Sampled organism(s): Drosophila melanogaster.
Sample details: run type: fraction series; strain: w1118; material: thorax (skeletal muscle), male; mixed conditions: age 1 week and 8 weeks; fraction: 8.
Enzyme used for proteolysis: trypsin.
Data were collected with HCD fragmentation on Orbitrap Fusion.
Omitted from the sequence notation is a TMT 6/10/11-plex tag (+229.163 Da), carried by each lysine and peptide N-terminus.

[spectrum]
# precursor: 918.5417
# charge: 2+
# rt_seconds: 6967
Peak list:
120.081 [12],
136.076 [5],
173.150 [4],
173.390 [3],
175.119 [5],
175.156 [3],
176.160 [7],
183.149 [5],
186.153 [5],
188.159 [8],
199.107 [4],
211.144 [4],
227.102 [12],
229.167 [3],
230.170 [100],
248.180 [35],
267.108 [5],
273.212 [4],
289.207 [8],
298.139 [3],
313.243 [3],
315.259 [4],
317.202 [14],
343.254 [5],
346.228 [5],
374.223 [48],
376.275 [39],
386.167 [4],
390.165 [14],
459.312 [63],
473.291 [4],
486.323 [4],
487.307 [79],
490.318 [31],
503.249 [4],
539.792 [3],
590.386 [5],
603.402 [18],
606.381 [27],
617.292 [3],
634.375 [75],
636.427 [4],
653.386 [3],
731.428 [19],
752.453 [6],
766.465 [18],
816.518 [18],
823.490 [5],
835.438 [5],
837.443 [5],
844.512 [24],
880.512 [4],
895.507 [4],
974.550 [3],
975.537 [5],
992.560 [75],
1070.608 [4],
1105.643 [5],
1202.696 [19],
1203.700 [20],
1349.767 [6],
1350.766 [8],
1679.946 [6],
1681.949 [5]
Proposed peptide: SGIFPIPEYLNK (0.99)
PTMs: only the fixed ones; Chemical formula: C82[13C]8H140N16[15N]2O22; Mass error: +4.9 ppm; Bonds covered: 11 of 11; Protein: non-specific serine/threonine protein kinase (AMPKalpha, Q5U118); Residues: 240-251; Species: Drosophila melanogaster
Ion assignments:
376.275 y1
490.318 y2
603.402 y3
766.465 y4
895.507 y5
992.560 y6
1105.643 y7
1202.696 y8
1349.767 y9
317.202 b1
374.223 b2
487.307 b3
634.375 b4
731.428 b5
844.512 b6
1070.608 b8
473.291 y2-NH3
974.550 y6-H2O
975.537 y6-NH3
289.207 a1
346.228 a2
459.312 a3
606.381 a4
816.518 a6
183.149 int(PI-CO)
199.107 int(PE-CO)
211.144 int(PI)
227.102 int(PE)
390.165 int(PEY)
503.249 int(IPEY)
617.292 int(PEYLN)
120.081 imm(F)
136.076 imm(Y)
230.170 intact tag
1203.700 y8 isotope
1350.766 y9 isotope